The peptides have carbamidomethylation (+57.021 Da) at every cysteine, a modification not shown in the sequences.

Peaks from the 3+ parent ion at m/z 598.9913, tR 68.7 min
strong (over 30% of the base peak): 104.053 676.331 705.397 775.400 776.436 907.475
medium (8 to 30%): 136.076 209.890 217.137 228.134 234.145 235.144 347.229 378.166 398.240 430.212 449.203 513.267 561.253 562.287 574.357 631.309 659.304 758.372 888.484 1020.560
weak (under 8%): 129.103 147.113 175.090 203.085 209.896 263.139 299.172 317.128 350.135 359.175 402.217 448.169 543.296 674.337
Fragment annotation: 147.113 [y1 +K]; 234.145 [y2 +S]; 347.229 [y3 +I]; 574.357 [y5 +NI]; 705.397 [y6 +M]; 776.436 [y7 +A]; 907.475 [y8 +M]; 1020.560 [y9 +L]; 263.139 [b2 +VY]; 378.166 [b3 +D]; 449.203 [b4 +A]; 562.287 [b5 +L]; 676.331 [b6 +N]; 775.400 [b7 +V]; 888.484 [b8 +L]; 129.103 [y1-H2O]; 659.304 [b6-NH3]; 758.372 [b7-NH3]; 235.144 [a2]; 175.090 [internal MA-CO]; 203.085 [internal MA]; 228.134 [internal LN]; 299.172 [internal ALN]; 317.128 [internal AMN]; 350.135 [internal YDA]; 359.175 [internal MNI]; 398.240 [internal ALNV]; 430.212 [internal AMNI]; 448.169 [internal MAMN]; 104.053 [imm M]; 136.076 [imm Y]
Proposed sequence: VYDALNVLMAMNIISK
Estimated confidence: 99%
Also possible: n/a
Formula: C80H135N19O23S2
Theoretical neutral mass: 1793.9420 Da
Matched intensity: 89%
Precursor neutral mass: 1793.952 Da
Residues whose order the peaks leave open: V1-Y2, N12-I13

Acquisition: The sample was obtained from Homo sapiens. Experimental condition: strain: U2OS; material: cells; method: Q Exactive HF; fraction: F6. Digestion: trypsin. The peptide ions were fragmented by HCD.